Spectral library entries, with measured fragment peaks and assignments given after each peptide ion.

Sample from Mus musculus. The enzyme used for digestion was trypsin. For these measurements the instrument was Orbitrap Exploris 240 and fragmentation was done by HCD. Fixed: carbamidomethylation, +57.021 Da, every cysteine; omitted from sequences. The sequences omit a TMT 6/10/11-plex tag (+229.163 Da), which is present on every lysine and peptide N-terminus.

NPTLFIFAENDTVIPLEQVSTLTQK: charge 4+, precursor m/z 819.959
110.071 225
120.080 872 immonium F
136.076 221
159.092 164
175.119 210
183.149 263 internal-IP-CO
211.144 310 internal-IP
230.169 383 intact tag
248.181 114
340.186 154 internal-PLE
376.275 531 y1
458.278 133
468.245 223 internal-PLEQ
504.333 330 y2
567.312 111 internal-PLEQV
605.381 552 y3
655.397 410 b4
660.377 174
686.456 168
718.464 159 y4
759.442 161
801.481 252
802.466 723 b5
862.503 136
874.471 999
906.545 406 y6
914.567 217
915.549 607 b6
1005.612 118 y7
1015.612 159
1062.623 161 b7
1111.646 120
1129.654 255
1133.668 153
1141.625 135
1198.651 165
1262.706 130 b9
1356.782 197
1472.851 117 y11
1473.858 120 y11 iso1
How sure: 0.99

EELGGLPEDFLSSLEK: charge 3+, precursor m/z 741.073
110.071 130
120.081 624 immonium F
136.076 214
159.091 54
175.119 88
199.107 58 internal-PE-CO
227.102 94 internal-PE
230.170 310 intact tag
299.061 59
342.129 677 internal-PED
343.254 76
376.275 369 y1
453.756 58
456.339 110
461.202 81
487.306 52 y2-H2O
488.254 77 b2
489.197 57 internal-PEDF
505.318 517 y2
569.422 82
571.364 231
601.339 100 b3
604.308 55
618.401 175 y3
628.395 74
640.462 56
658.358 84 b4
670.432 194
697.480 97
705.434 250 y4
715.381 525 b5
717.454 139
792.465 451 y5
795.465 56
800.470 302 a6
828.465 999 b6
905.550 108 y6
1054.576 74
1169.587 302 b9
1316.654 64 b10
How sure: 0.99